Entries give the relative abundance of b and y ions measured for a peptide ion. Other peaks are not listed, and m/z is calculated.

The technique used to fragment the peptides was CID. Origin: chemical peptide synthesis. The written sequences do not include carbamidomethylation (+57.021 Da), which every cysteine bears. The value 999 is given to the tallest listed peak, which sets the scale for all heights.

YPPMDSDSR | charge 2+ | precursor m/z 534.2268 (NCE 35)
175.1190 10 = y1
261.1234 183 = b2
262.1510 237 = y2
290.1221 3 = y5^2+
358.1761 7 = b3
377.1779 9 = y3
404.1687 205 = y7^2+
452.6951 443 = y8^2+
464.2100 31 = y4
489.2166 32 = b4
579.2369 26 = y5
604.2435 25 = b5
691.2756 6 = b6
710.2774 24 = y6
806.3026 227 = b7
807.3301 999 = y7
893.3345 12 = b8
904.3829 11 = y8

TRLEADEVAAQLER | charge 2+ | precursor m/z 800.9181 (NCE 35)
258.1561 33 = b2
304.1616 13 = y2
371.2401 39 = b3
408.1983 3 = b7^2+
417.2456 23 = y3
457.7325 18 = b8^2+
493.2511 17 = b9^2+
500.2827 150 = b4
528.7697 18 = b10^2+
545.3042 43 = y4
571.3198 39 = b5
592.7990 10 = b11^2+
616.3413 104 = y5
649.3409 22 = b12^2+
672.3437 4 = y12^2+
686.3468 891 = b6
687.3784 267 = y6
750.3943 26 = y13^2+
786.4468 232 = y7
815.3893 123 = b7
914.4578 121 = b8
915.4894 999 = y8
985.4949 101 = b9
1030.5164 145 = y9
1056.5320 105 = b10
1101.5535 350 = y10
1184.5906 106 = b11
1230.5961 82 = y11
1297.6747 70 = b12
1343.6802 179 = y12
1426.7173 238 = b13

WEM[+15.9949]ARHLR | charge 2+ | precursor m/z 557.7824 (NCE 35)
175.1190 486 = y1
288.2030 185 = y2
291.1852 10 = y4^2+
316.1292 103 = b2
326.7037 113 = y5^2+
400.2214 999 = y6^2+
414.1845 30 = b6^2+
425.2619 440 = y3
463.1646 385 = b3
464.7427 42 = y7^2+
470.7265 328 = b7^2+
534.2017 276 = b4
581.3630 34 = y4
652.4001 56 = y5
690.3028 418 = b5
799.4355 40 = y6
827.3617 163 = b6
940.4458 664 = b7

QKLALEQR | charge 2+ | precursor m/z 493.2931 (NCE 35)
175.1190 237 = y1
221.1446 6 = b4^2+
257.1608 7 = b2
273.1557 36 = y4^2+
277.6867 9 = b5^2+
303.1775 261 = y2
308.6743 47 = y5^2+
342.2080 32 = b6^2+
365.2163 27 = y6^2+
370.2449 123 = b3
406.2372 311 = b7^2+
429.2638 249 = y7^2+
432.2201 246 = y3
441.2820 133 = b4
545.3042 135 = y4
554.3661 72 = b5
616.3413 234 = y5
683.4086 109 = b6
729.4254 399 = y6
811.4672 185 = b7
857.5203 999 = y7

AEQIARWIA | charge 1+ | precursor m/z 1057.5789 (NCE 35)
329.1456 65 = b3
442.2296 74 = b4
513.2667 133 = b5
545.3195 23 = y4
616.3566 66 = y5
669.3679 443 = b6
729.4406 51 = y6
855.4471 286 = b7
857.4992 999 = y7
968.5312 511 = b8
986.5418 446 = y8

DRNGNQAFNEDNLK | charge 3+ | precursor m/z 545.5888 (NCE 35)
222.1035 23 = b4^2+
245.1370 30 = y4^2+
260.1969 56 = y2
272.1353 48 = b2
279.1250 30 = b5^2+
309.6583 10 = y5^2+
343.1543 258 = b6^2+
366.6798 116 = y6^2+
374.2398 85 = y3
378.6728 772 = b7^2+
386.1783 37 = b3
440.2140 627 = y7^2+
452.2070 661 = b8^2+
475.7325 135 = y8^2+
489.2667 353 = y4
509.2285 276 = b9^2+
557.2427 109 = b5
573.7498 168 = b10^2+
596.7833 126 = y10^2+
618.3093 403 = y5
625.2940 64 = y11^2+
682.3155 67 = y12^2+
685.3012 185 = b6
688.2847 179 = b12^2+
732.3522 999 = y6
744.8267 277 = b13^2+
756.3383 346 = b7
760.3660 57 = y13^2+
879.4207 941 = y7
903.4067 78 = b8
950.4578 144 = y8
1017.4497 6 = b9
1078.5164 2 = y9
1146.4923 1 = b10
1363.6237 2 = y12

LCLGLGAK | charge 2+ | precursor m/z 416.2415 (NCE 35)
147.1128 9 = y1
218.1499 4 = y2
223.1421 1 = y5^2+
274.1220 365 = b2
275.1714 66 = y3
279.6841 1 = y6^2+
359.6995 74 = y7^2+
387.2061 71 = b3
388.2554 43 = y4
444.2275 10 = b4
445.2769 252 = y5
557.3116 21 = b5
558.3610 999 = y6
614.3331 3 = b6
685.3702 13 = b7
718.3916 182 = y7

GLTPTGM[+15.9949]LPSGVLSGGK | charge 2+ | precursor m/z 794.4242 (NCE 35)
261.1557 8 = y3
272.1605 14 = b3
348.1878 19 = y4
369.2133 2 = b4
401.2269 4 = y9^2+
461.2718 35 = y5
470.2609 4 = b5
527.2824 3 = b6
531.2866 1 = y11^2+
560.3402 8 = y6
610.3212 8 = y13^2+
617.3617 20 = y7
658.8476 999 = y14^2+
674.3178 14 = b7
704.3937 8 = y8
709.3714 250 = y15^2+
787.4019 7 = b8
801.4465 101 = y9
914.5306 42 = y10
971.4866 6 = b10
1028.5081 9 = b11
1061.5659 17 = y11
1118.5874 32 = y12
1127.5765 26 = b12
1219.6351 16 = y13
1240.6606 19 = b13
1316.6879 63 = y14
1327.6926 16 = b14
1384.7141 4 = b15
1417.7356 1 = y15
1441.7356 5 = b16

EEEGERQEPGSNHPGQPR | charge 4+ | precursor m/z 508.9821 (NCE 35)
175.1190 1 = y1
200.6188 1 = y3^2+
231.1260 2 = y6^3+
259.0925 4 = b2
269.1403 1 = y7^3+
272.1717 3 = y2
277.6559 16 = y5^2+
298.1510 6 = y8^3+
317.1581 3 = y9^3+
346.1854 1 = y6^2+
349.5091 361 = y10^3+
388.1351 2 = b3
392.5233 8 = y11^3+
400.2303 1 = y3
403.2068 4 = y7^2+
429.6830 10 = b7^2+
435.2094 16 = y12^3+
446.7228 18 = y8^2+
457.2518 6 = y4
475.2336 39 = y9^2+
487.2432 237 = y13^3+
494.2043 30 = b8^2+
523.7599 999 = y10^2+
526.2256 4 = b14^3+
530.2573 32 = y14^3+
542.7307 1 = b9^2+
545.2327 5 = b15^3+
549.2645 178 = y15^3+
554.3045 11 = y5
574.1991 2 = b5
588.2812 32 = y11^2+
614.7574 2 = b11^2+
620.2699 2 = b17^3+
635.2929 11 = y17^3+
652.3105 14 = y12^2+
691.3634 2 = y6
730.3002 4 = b6
730.3611 4 = y13^2+
794.8824 1 = y14^2+
817.3455 1 = b15^2+
823.3931 4 = y15^2+
858.3588 1 = b7
881.3748 1 = b16^2+
952.4357 2 = y17^2+
987.4014 2 = b8

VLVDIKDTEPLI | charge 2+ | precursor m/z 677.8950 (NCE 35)
213.1598 73 = b2
245.1860 43 = y2
312.2282 55 = b3
342.2387 561 = y3
392.2342 3 = b7^2+
408.2291 3 = y7^2+
427.2551 76 = b4
442.7580 4 = b8^2+
464.7711 1 = y8^2+
471.2813 83 = y4
507.2793 8 = b9^2+
522.2846 22 = y9^2+
540.3392 191 = b5
555.8057 571 = b10^2+
571.8188 83 = y10^2+
572.3290 38 = y5
612.3477 431 = b11^2+
628.3608 24 = y11^2+
668.4341 151 = b6
687.3560 9 = y6
783.4611 27 = b7
815.4509 257 = y7
884.5088 154 = b8
928.5350 71 = y8
1013.5513 999 = b9
1043.5619 214 = y9
1110.6041 27 = b10
1142.6304 267 = y10
1223.6882 44 = b11
1255.7144 6 = y11

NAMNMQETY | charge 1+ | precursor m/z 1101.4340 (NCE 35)
317.1278 19 = b3
412.1714 27 = y3
431.1707 89 = b4
540.2300 209 = y4
562.2112 362 = b5
671.2705 240 = y5
690.2698 428 = b6
785.3134 676 = y6
819.3124 872 = b7
916.3539 270 = y7
920.3600 999 = b8
987.3911 73 = y8

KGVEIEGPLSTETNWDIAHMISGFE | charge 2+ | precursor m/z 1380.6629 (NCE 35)
414.2347 26 = b4
439.1823 18 = y4
527.3188 113 = b5
552.2664 34 = y5
656.3614 278 = b6
671.3484 11 = b13^2+
683.3069 78 = y6
710.3217 24 = y12^2+
713.3828 112 = b7
728.3699 8 = b14^2+
810.4356 34 = b8
820.3658 360 = y7
821.4096 154 = b15^2+
825.3669 29 = y14^2+
875.8907 12 = y15^2+
878.9230 43 = b16^2+
891.4029 243 = y8
919.4067 9 = y16^2+
923.5197 238 = b9
935.4651 30 = b17^2+
970.9836 54 = b18^2+
1004.4870 315 = y9
1010.5517 166 = b10
1024.4751 24 = y18^2+
1039.5131 676 = b19^2+
1052.9858 29 = y19^2+
1105.0333 863 = b20^2+
1111.5994 107 = b11
1117.5072 26 = y20^2+
1119.5139 171 = y10
1161.5753 999 = b21^2+
1174.0492 28 = y21^2+
1205.0914 394 = b22^2+
1233.6022 243 = b23^2+
1238.5704 23 = y22^2+
1240.6420 231 = b12
1305.5933 159 = y11
1307.1364 399 = b24^2+
1316.6155 190 = y24^2+
1341.6897 123 = b13
1419.6361 115 = y12
1455.7325 135 = b14
1520.6838 202 = y13
1641.8119 180 = b15
1649.7264 101 = y14
1750.7742 170 = y15
1756.8389 451 = b16
1837.8062 222 = y16
1869.9229 320 = b17
1940.9600 415 = b18
1950.8903 23 = y17

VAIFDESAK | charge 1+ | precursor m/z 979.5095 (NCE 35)
284.1969 29 = b3
305.1819 200 = y3
431.2653 66 = b4
434.2245 727 = y4
546.2922 147 = b5
549.2515 546 = y5
675.3348 141 = b6
696.3199 999 = y6
762.3668 133 = b7
809.4039 795 = y7
833.4039 184 = b8
880.4411 157 = y8

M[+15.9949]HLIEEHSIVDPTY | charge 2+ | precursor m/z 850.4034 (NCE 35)
283.1288 58 = y2
285.1016 47 = b2
380.1816 519 = y3
398.1856 85 = b3
453.7105 10 = b7^2+
466.2296 2 = y8^2+
495.2086 306 = y4
497.2266 34 = b8^2+
511.2697 46 = b4
530.7509 9 = y9^2+
553.7686 23 = b9^2+
594.2770 49 = y5
595.2722 18 = y10^2+
603.3028 81 = b10^2+
640.3123 46 = b5
651.8143 61 = y11^2+
660.8163 160 = b11^2+
707.3610 19 = y6
708.3563 8 = y12^2+
709.3427 104 = b12^2+
759.8665 172 = b13^2+
769.3549 62 = b6
776.8857 9 = y13^2+
794.3931 32 = y7
906.4138 69 = b7
931.4520 40 = y8
993.4459 51 = b8
1060.4945 55 = y9
1106.5299 195 = b9
1189.5371 77 = y10
1205.5983 696 = b10
1302.6212 112 = y11
1320.6252 999 = b11
1415.7053 66 = y12
1417.6780 14 = b12
1518.7257 1 = b13
1552.7642 1 = y13